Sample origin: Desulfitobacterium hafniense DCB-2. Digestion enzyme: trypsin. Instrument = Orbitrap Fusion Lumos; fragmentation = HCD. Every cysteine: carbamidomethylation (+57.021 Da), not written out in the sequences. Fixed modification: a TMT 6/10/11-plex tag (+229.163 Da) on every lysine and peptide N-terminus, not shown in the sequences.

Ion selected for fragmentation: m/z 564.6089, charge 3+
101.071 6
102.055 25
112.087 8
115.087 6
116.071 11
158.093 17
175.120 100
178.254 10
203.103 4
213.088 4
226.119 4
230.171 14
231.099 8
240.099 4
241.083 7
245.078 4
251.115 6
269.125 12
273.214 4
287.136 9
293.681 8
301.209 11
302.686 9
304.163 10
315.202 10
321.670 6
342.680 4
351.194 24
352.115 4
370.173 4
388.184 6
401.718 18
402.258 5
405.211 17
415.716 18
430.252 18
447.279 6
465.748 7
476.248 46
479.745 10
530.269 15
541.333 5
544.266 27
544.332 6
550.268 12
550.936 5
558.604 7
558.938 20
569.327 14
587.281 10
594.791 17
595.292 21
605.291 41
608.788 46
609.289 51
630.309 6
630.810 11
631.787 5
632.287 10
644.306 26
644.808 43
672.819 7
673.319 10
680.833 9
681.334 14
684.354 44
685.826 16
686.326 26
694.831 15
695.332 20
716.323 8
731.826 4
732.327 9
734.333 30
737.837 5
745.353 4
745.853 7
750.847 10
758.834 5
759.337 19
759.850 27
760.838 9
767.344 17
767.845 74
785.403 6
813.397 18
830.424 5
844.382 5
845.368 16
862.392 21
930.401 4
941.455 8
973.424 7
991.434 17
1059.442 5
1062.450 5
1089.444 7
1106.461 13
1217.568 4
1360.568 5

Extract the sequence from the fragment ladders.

Precursor: m/z 564.6089; charge: 3+; neutral mass: 1690.805 Da.

The y ladder begins at 19.018 (water plus a proton) and is read from the C-terminus:
y1 175.120: +156.102 = R
y2 304.163: +129.043 = E
y3 405.211: +101.048 = T
y4 476.248: +71.037 = A
y5 605.291: +129.043 = E
y6 734.333: +129.042 = E
y7 862.392: +128.059 = Q
y8 991.434: +129.042 = E
y9 1106.461: +115.027 = D
The gap from the last y ion to the whole peptide (MH+) is 585.35, which corresponds to an open gap

b ions, from the N-terminus, starting at a proton (1.007):
b1 301.209: +300.202 = A with the terminal +229.16
b2 430.252: +129.043 = E
b? 830.424: +400.172 = an open gap

Joining the ladders at b 430.252 and y 1106.461: 156.11 = R

So the match is AERDEQEEATER, and its mass works out to 1690.796 Da.

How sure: confident, 99%
Fragment ions: imm Q = 101.07, imm E = 102.06, imm R-NH3 = 112.09, y1-NH3 = 158.09, y1 = 175.12, int TE-CO = 203.10, int TE-H2O = 213.09, cleaved tag = 230.17, int TE = 231.10, int DE = 245.08, a1 = 273.21, y2-NH3 = 287.14, b3++ = 293.68, b1 = 301.21, y2 = 304.16, b4-NH3++ = 342.68, b4++ = 351.19, y3-NH3 = 388.18, a2 = 402.26, y3 = 405.21, b5++ = 415.72, b2 = 430.25, y4 = 476.25, b6++ = 479.75, b7++ = 544.27, prec-H2O+++ = 558.60, prec-NH3+++ = 558.94, b3-NH3 = 569.33, y5-H2O = 587.28, y5 = 605.29, b8++ = 608.79, b8++ M+1 = 609.29, y10++ = 631.79, b9++ = 644.31, b4-NH3 = 684.35, b10-H2O++ = 685.83, b10-H2O++ M+1 = 686.33, b10++ = 694.83, b10++ M+1 = 695.33, y6-H2O = 716.32, y6 = 734.33, b5-NH3 = 813.40, b5 = 830.42, y7-H2O = 844.38, y7-NH3 = 845.37, y7 = 862.39, b6-NH3 = 941.46, y8-H2O = 973.42, y8 = 991.43, y9-NH3 = 1089.44, y9 = 1106.46